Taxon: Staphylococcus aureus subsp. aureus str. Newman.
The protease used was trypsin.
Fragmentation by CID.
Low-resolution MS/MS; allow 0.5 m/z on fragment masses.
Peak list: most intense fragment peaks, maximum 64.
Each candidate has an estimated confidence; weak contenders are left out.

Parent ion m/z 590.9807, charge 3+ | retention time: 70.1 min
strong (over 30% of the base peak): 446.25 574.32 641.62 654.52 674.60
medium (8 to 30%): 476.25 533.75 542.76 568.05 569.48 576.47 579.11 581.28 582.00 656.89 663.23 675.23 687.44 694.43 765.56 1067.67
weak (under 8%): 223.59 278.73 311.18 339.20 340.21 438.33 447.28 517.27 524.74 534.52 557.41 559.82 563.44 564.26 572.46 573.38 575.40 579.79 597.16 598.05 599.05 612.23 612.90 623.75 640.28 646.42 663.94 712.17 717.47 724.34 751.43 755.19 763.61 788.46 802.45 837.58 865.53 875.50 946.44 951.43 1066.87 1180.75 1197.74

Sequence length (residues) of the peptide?
Peptide length = 15 residues.

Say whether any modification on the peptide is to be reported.
No reportable modification.

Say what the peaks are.
446.25 [y4+], 447.28 [y4+ M+1], 476.25 [b8-H2O++], 533.75 [b9-H2O++], 542.76 [b9++], 574.32 [y5+], 575.40 [y5+ M+1], 654.52 [b11-H2O++], 663.23 [b11++], 687.44 [y6+], 712.17 [b12++], 765.56 [y13++], 802.45 [y7+], 1197.74 [b10+]

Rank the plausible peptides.
QLEKIELDDIQPSSR [near certain]

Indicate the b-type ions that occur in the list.
b9, b10, b11 and b12.

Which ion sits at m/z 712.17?
Peak m/z 712.17 -> b12++: the first 12 residues (QLEKIELDDIQP), charge 2+.

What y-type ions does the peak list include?
y4, y5, y6, y7 and y13.